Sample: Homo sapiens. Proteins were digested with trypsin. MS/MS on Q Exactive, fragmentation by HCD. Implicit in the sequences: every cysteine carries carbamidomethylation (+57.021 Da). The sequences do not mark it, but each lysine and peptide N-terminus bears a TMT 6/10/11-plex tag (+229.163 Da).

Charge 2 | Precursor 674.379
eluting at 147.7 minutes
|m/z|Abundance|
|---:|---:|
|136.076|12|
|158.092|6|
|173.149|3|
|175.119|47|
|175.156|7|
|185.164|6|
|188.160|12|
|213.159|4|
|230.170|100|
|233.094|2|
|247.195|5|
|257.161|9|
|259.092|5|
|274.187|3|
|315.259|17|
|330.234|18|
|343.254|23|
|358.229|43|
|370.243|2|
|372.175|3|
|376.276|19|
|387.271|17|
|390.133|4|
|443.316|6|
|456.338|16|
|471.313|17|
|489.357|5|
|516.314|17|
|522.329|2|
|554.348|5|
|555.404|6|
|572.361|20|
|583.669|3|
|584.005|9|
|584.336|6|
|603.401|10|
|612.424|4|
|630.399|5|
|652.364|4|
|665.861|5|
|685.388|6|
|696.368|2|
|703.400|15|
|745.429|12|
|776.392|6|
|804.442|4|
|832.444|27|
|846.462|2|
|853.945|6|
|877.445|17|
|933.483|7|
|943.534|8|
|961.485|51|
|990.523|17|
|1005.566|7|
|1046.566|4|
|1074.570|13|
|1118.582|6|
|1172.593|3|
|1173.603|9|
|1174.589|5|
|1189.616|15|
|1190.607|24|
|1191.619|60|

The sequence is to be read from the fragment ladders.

Precursor m/z = 674.379, charge = 2+, neutral mass = 1346.743 Da.

Beginning at water plus a proton (19.018), read the y ions from the C-terminus:
y1 175.119: +156.101 = R
y2 274.187: +99.068 = V
y3 387.271: +113.084 = L/I
y4 516.314: +129.043 = E
y6 776.392: +260.078 = a gap that could be E + M
y7 877.445: +101.053 = T
y8 990.523: +113.078 = L/I
Difference between MH+ and the last y ion: 357.23 = Q with the terminal +229.16

The b series is read from the N-terminus and starts from a proton (1.007):
b1 358.229: +357.222 = Q with the terminal +229.16
b2 471.313: +113.084 = L/I
b3 572.361: +101.048 = T
b4 703.400: +131.039 = M
b5 832.444: +129.044 = E
b6 961.485: +129.041 = E
b7 1074.570: +113.085 = L/I
Step from the last b ion to MH+ less water: 255.17 = a gap that could be R + V

We match the spectrum to QITMEELVR, calculated mass 1346.743 Da. The mass differences alone cannot distinguish L from I.

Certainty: 0.99
Marked peaks: {"158.092": "y1-NH3", "175.119": "y1", "185.164": "int(LV-CO)", "213.159": "int(LV)", "230.170": "tag ion", "233.094": "int(TM)", "257.161": "y2-NH3", "259.092": "int(EE)", "274.187": "y2", "330.234": "a1", "358.229": "b1", "370.243": "y3-NH3", "372.175": "int(EEL)", "387.271": "y3", "390.133": "int(MEE)", "443.316": "a2", "471.313": "b2", "516.314": "y4", "554.348": "b3-H2O", "572.361": "b3", "665.861": "parent-NH3++", "685.388": "b4-H2O", "703.400": "b4", "776.392": "y6", "804.442": "a5", "832.444": "b5", "877.445": "y7", "961.485": "b6", "990.523": "y8", "1074.570": "b7"}